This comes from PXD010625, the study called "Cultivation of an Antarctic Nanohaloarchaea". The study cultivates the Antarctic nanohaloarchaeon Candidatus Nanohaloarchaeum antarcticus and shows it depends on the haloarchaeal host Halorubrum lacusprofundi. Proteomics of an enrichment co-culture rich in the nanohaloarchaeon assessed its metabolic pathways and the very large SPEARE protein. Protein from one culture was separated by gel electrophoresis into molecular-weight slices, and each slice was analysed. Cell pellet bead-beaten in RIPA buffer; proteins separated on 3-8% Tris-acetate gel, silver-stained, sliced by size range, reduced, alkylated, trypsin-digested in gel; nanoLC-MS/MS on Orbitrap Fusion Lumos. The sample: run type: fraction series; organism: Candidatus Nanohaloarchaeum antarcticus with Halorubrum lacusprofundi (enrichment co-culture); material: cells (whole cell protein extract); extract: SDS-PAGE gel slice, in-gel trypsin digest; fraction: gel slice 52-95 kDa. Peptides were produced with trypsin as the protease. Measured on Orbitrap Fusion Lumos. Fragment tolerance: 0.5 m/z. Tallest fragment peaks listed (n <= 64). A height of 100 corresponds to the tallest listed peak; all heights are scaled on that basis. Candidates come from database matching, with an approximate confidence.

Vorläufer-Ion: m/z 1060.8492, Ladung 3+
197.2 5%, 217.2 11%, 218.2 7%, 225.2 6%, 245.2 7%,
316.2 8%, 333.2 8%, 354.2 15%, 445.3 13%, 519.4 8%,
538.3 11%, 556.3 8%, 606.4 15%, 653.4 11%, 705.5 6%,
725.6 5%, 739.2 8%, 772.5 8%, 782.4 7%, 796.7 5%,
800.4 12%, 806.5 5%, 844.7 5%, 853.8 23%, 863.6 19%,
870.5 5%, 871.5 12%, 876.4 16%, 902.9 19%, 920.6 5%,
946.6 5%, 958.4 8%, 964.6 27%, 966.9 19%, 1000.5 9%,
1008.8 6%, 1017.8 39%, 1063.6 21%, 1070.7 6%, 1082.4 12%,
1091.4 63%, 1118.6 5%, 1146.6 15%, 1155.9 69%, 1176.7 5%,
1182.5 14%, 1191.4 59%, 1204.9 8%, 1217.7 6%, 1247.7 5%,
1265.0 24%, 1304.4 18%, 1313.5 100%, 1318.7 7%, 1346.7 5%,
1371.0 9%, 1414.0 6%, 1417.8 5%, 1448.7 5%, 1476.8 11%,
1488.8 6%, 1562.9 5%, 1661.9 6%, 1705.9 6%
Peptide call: (pyro)-QLESDPFAEFTQVNDRGSIVTGTVSSVDAK
Confidence: near certain, 99%
Theoretical neutral mass: 3179.5259 Da; Error: -0.0 ppm; Explained intensity: 79%; Cleavages seen: 23 of 29; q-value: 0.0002; Neutral mass: 3179.526 Da
What each peak is:
197.2 5% (a2), 217.2 11% (none), 218.2 7% (none), 225.2 6% (b2), 245.2 7% (none),
316.2 8% (y3-NH3), 333.2 8% (y3), 354.2 15% (b3), 445.3 13% (none), 519.4 8% (y5),
538.3 11% (b5-H2O), 556.3 8% (b5), 606.4 15% (y6), 653.4 11% (b6), 705.5 6% (y7),
725.6 5% (none), 739.2 8% (y15²⁺), 772.5 8% (none), 782.4 7% (b7-H2O), 796.7 5% (y16²⁺),
800.4 12% (b7), 806.5 5% (y8), 844.7 5% (none), 853.8 23% (y17²⁺), 863.6 19% (y9),
870.5 5% (none), 871.5 12% (b8), 876.4 16% (none), 902.9 19% (y18²⁺), 920.6 5% (none),
946.6 5% (y10-H2O), 958.4 8% (none), 964.6 27% (y10), 966.9 19% (y19²⁺), 1000.5 9% (b9),
1008.8 6% (y20-H2O²⁺), 1017.8 39% (y20²⁺), 1063.6 21% (y11), 1070.7 6% (none), 1082.4 12% (none),
1091.4 63% (y21²⁺), 1118.6 5% (none), 1146.6 15% (y22-H2O²⁺), 1155.9 69% (y22²⁺), 1176.7 5% (y12),
1182.5 14% (none), 1191.4 59% (y23²⁺), 1204.9 8% (none), 1217.7 6% (none), 1247.7 5% (none),
1265.0 24% (y24²⁺), 1304.4 18% (y25-H2O²⁺), 1313.5 100% (y25²⁺), 1318.7 7% (none), 1346.7 5% (none),
1371.0 9% (y26²⁺), 1414.0 6% (none), 1417.8 5% (none), 1448.7 5% (none), 1476.8 11% (y15),
1488.8 6% (none), 1562.9 5% (none), 1661.9 6% (none), 1705.9 6% (y17)